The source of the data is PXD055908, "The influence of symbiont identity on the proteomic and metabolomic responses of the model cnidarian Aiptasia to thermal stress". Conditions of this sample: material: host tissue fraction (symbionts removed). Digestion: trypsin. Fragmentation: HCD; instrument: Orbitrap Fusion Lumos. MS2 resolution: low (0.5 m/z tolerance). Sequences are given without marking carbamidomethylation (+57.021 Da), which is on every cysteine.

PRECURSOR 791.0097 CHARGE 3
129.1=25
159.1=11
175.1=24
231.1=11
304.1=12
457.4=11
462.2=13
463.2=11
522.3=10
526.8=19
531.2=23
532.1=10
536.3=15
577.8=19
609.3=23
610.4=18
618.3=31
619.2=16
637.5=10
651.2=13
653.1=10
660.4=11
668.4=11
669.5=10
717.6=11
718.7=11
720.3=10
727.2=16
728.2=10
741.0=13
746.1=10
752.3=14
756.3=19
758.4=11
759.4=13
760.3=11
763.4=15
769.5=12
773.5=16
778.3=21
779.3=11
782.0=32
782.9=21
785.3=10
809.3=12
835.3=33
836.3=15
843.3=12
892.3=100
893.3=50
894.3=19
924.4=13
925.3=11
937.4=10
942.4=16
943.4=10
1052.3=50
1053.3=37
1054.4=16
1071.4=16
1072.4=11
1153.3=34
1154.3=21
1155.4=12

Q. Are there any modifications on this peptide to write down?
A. Yes. To report: acetylation on the N-terminus and oxidation on M10.

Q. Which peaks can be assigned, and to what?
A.
175.1 y1 +R
304.1 y2 +E
531.2 y5 +GAV
618.3 y6 +S
778.3 y7 +C
835.3 y8 +G
892.3 y9 +G
1052.3 y10 +C
526.8 y10++
1153.3 y11 +T
756.3 b6
843.3 b7 +S
942.4 b8 +V
1071.4 b9 +E
536.3 b9++
660.4 b11++ +M[Oxidation]T
462.2 b4-H2O
924.4 b8-H2O
785.3 p-H2O+++
532.1 y5 isotope
619.2 y6 isotope
779.3 y7 isotope
836.3 y8 isotope
893.3 y9 isotope
943.4 b8 isotope
1053.3 y10 isotope
1072.4 b9 isotope
1154.3 y11 isotope

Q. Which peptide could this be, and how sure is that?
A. [Acetyl]-ATKHEFSVEM[Oxidation]TCGGCSGAVER
Est. probability: 90%
Close rivals: ATK[Acetyl]HEFSVEM[Oxidation]TCGGCSGAVER [5%]